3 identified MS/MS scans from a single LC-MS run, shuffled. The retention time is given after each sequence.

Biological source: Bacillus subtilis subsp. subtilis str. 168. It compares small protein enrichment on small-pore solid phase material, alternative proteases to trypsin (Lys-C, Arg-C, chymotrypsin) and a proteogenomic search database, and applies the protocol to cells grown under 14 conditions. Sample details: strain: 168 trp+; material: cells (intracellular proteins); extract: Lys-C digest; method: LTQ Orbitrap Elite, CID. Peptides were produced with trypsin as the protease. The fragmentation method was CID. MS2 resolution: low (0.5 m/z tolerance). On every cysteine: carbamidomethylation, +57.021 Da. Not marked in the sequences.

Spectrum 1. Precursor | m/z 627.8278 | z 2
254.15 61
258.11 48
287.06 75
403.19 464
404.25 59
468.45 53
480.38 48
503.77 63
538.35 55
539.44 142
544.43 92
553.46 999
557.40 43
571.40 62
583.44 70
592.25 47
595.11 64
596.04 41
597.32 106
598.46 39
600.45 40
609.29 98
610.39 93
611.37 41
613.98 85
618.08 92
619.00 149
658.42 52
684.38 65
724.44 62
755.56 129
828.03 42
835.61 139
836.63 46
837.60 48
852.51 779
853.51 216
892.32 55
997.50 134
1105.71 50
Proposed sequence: TRPIESPAPGVM - 0.99
Peak annotations: {"258.11": "b2", "403.19": "y4", "404.25": "y4 13C", "503.77": "b10^2", "544.43": "b11-H2O^2", "553.46": "b11^2", "571.40": "y6", "597.32": "b5", "598.46": "b5 13C", "619.00": "precursor-H2O^2", "658.42": "y7", "684.38": "b6", "852.51": "b8", "853.51": "b8 13C", "997.50": "y10", "1105.71": "b11"}
Elution time: 26.4 minutes

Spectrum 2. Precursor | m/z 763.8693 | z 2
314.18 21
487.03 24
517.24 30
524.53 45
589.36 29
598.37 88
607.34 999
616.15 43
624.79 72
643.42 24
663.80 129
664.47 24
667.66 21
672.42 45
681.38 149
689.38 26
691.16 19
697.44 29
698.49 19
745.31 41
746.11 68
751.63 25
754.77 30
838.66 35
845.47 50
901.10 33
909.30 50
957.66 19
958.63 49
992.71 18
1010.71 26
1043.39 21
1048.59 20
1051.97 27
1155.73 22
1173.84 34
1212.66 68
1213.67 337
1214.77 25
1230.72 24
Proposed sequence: EALPGTIRGDYGMF - 0.99
Peak annotations: {"314.18": "b3", "517.24": "y4", "598.37": "y11-H2O^2", "607.34": "y11^2", "663.80": "y12^2", "664.47": "b7-H2O", "681.38": "b13^2", "689.38": "y6", "838.66": "b8", "845.47": "y7", "958.63": "y8", "992.71": "b10-H2O", "1010.71": "b10", "1155.73": "b11-H2O", "1173.84": "b11", "1212.66": "b12-H2O", "1213.67": "y11", "1214.77": "y11 13C", "1230.72": "b12"}
Elution time: 44.5 minutes

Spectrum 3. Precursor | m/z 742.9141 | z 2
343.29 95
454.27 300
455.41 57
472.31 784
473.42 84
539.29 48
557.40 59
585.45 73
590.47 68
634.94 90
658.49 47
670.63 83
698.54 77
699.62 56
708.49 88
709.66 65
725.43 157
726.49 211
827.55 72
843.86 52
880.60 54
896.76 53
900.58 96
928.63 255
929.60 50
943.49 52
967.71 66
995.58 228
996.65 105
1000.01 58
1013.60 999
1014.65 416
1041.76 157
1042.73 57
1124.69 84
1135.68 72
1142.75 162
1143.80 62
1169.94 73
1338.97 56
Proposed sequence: DTVGAITEILEPVK - 0.99
Peak annotations: {"343.29": "y3", "454.27": "y4-H2O", "472.31": "y4", "473.42": "y4 13C", "539.29": "b6-H2O", "557.40": "b6", "585.45": "y5", "634.94": "y12^2", "658.49": "b7", "698.54": "y6", "827.55": "y7", "900.58": "b9", "928.63": "y8", "929.60": "y8 13C", "995.58": "b10-H2O", "996.65": "b10-H2O 13C", "1013.60": "b10", "1014.65": "b10 13C", "1041.76": "y9", "1042.73": "y9 13C", "1124.69": "b11-H2O", "1142.75": "b11", "1143.80": "b11 13C", "1338.97": "b13"}
Elution time: 55.7 minutes